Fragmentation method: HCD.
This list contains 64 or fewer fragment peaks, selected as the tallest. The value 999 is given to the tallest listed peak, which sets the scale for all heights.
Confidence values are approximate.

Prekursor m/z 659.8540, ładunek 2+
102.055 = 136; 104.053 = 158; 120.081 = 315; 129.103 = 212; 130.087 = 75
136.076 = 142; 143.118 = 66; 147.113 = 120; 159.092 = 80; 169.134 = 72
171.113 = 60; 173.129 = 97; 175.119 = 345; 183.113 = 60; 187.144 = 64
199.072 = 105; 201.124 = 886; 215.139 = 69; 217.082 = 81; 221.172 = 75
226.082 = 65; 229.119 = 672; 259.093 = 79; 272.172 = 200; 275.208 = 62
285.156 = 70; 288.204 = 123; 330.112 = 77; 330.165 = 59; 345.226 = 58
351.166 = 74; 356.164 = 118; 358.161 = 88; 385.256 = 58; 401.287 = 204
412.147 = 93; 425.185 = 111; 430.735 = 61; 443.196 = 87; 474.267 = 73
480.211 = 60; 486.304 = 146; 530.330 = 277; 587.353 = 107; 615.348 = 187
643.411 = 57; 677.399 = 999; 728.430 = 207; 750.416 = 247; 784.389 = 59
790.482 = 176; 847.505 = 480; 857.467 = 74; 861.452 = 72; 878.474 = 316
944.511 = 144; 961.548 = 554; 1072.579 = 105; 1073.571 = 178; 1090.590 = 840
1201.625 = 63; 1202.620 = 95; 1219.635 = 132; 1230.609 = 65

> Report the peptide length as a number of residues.
It contains 11 residues.

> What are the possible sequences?
1) VEENGIFELLR, 99%

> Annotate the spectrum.
102.055 -> immonium E | 120.081 -> immonium F | 143.118 -> int. GI-CO | 171.113 -> int. GI | 175.119 -> y1 | 201.124 -> a2 | 229.119 -> b2 | 259.093 -> int. EE | 285.156 -> int. NGI | 288.204 -> y2 | 330.165 -> a3 | 358.161 -> b3 | 401.287 -> y3 | 530.330 -> y4 | 677.399 -> y5 | 790.482 -> y6 | 847.505 -> y7 | 961.548 -> y8 | 1072.579 -> y9-H2O | 1073.571 -> y9-NH3 | 1090.590 -> y9 | 1201.625 -> y10-H2O | 1219.635 -> y10

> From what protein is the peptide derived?
Plakophilin-3 (PKP3, Q9Y446), residues 400 to 410.

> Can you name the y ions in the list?
y1, y2, y3, y4, y5, y6, y7, y8, y9 and y10.

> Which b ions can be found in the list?
b2 and b3.

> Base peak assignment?
That's y5 at m/z 677.399, in other words the last 5 residues (FELLR), charge 1+.